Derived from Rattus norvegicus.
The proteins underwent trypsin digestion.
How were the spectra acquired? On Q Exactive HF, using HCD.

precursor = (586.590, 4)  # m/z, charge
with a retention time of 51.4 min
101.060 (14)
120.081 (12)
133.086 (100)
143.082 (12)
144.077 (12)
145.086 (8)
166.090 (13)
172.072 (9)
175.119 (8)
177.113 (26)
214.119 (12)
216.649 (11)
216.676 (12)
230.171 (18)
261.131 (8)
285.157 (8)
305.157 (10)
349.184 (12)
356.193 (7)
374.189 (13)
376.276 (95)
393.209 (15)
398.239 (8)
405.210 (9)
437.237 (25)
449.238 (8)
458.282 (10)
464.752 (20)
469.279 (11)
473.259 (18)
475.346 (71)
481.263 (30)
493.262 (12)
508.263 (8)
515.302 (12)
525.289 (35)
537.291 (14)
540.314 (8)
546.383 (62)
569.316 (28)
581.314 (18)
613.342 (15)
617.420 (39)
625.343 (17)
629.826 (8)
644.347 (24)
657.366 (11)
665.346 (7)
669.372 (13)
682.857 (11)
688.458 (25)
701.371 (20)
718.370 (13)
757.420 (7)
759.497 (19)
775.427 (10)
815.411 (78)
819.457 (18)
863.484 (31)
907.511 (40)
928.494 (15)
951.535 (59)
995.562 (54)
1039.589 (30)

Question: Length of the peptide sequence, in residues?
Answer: The peptide has 21 residues.

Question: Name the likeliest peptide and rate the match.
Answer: (+229.16)-DIGEGNLSTAAAAALAAAAVK(+229.16)
ID confidence: secure

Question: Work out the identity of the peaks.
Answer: 376.276 (y(1)); 815.411 (b(6)); 475.346 (y(2)); 546.383 (y(3)); 617.420 (y(4)); 688.458 (y(5)); 644.347 (b(4)); 701.371 (b(5)); 759.497 (y(6)); 230.171 (intact tag); 928.494 (b(7)); 515.302 (b(3)); 214.119 (internal AAA); 458.282 (b(2)); 285.157 (internal GNL)

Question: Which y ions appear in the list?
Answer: y1, y2, y3, y4, y5 and y6.

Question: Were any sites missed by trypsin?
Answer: The peptide contains none.